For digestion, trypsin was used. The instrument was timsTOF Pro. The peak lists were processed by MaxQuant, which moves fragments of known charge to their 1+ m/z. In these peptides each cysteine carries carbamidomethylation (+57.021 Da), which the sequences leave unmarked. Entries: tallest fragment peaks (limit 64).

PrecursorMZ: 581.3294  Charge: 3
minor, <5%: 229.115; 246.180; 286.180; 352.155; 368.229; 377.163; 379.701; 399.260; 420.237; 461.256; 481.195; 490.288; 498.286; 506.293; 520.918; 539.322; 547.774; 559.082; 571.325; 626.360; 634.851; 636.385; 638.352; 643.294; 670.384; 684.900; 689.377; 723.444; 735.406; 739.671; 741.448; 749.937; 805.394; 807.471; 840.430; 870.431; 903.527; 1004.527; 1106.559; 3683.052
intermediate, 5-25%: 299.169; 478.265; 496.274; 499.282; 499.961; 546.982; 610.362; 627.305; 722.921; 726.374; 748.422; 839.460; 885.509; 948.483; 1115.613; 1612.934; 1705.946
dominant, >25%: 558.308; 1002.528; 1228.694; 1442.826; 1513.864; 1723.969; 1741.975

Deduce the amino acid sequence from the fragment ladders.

Precursor m/z = 581.3294, charge = 3+, neutral mass = 1740.966 Da.

y ions read from the C-terminal end; the starting point is water plus a proton (19.018):
y2 246.180: +227.162 = a gap consistent with K + V
y(n) 627.305: +381.125 = a stretch of undetermined residues
y(n) 726.374: +99.069 = V
y(n) 839.460: +113.086 = L/I
y(n) 1002.528: +163.068 = Y
y(n) 1115.613: +113.085 = L/I
y(n) 1228.694: +113.081 = L/I
y(n) 1442.826: +214.132 = a gap consistent with L/I + T
y(n) 1513.864: +71.038 = A
y(n) 1612.934: +99.070 = V
MH+ - last y ion: 129.04 = E

Take a proton (1.007) as the start and read the b series from the N-terminus:
b2 229.115: +228.108 = a gap consistent with D + L/I, or E + V, or M + P
b(n) 903.527: +674.412 = a stretch of undetermined residues

Putting the steps together: EVA[gap 214.132]LLYLV[gap 381.125][gap 227.162]. This is not a full sequence. L stands for leucine or isoleucine, which have the same mass.

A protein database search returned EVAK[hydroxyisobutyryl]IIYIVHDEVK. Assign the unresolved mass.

K[hydroxyisobutyryl] accounts for the 214.132 gap (calc. 214.132).
HDE accounts for the 381.125 gap (calc. 381.128).
VK accounts for the 227.162 gap (calc. 227.163).
Calculated mass 1740.966 Da; observed 1740.966 Da.

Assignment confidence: good
Fragment annotation:
y2: 246.180
y5: 627.305
y6: 726.374
y7: 839.460
y7²⁺: 420.237
y8: 1002.528
y9: 1115.613
y9²⁺: 558.308
y10: 1228.694
y11: 1442.826
y12: 1513.864
y13: 1612.934
b2: 229.115
b7: 903.527
y12-H2O²⁺: 748.422
b4-H2O: 496.274
b7-H2O: 885.509
precursor: 1741.975
internal-AK[hydroxyisobutyryl]I: 399.260